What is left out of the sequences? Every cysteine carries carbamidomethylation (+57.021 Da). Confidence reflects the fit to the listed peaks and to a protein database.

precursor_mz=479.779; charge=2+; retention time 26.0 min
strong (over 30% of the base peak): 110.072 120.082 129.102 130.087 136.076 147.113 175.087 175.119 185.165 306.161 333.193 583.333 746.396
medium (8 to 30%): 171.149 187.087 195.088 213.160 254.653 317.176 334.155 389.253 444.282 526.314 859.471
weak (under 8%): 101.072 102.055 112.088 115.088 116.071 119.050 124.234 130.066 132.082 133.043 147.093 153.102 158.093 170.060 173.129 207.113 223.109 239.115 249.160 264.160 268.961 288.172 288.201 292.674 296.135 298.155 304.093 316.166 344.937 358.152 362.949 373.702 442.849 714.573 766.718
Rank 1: VLYGHTLR (prob. 0.99)
Molecular formula: C44H71N13O11
Explained intensity: 46%
Cleavages seen: 7 of 7
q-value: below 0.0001
Observed mass: 957.543 Da
Residues the ladder does not order: none
Identified fragments: {"immonium H": 110.072, "immonium R-NH3": 112.088, "immonium Y": 136.076, "y1-NH3": 158.093, "y1": 175.119, "a2": 185.165, "int. GH": 195.088, "b2": 213.160, "int. HT": 239.115, "y4-H2O++": 254.653, "y2": 288.201, "int. GHT": 296.135, "int. YGH": 358.152, "y6++": 373.702, "y3": 389.253, "y4": 526.314, "y5": 583.333, "y6": 746.396, "y7": 859.471}

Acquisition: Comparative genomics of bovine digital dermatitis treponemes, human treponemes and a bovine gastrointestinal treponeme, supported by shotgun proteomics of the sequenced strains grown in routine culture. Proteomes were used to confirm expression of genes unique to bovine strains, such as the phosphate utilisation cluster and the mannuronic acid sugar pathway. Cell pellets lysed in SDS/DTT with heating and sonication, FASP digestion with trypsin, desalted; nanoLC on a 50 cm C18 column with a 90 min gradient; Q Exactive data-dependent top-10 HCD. Proteins were digested with trypsin. What were the spectra measured on? Q Exactive.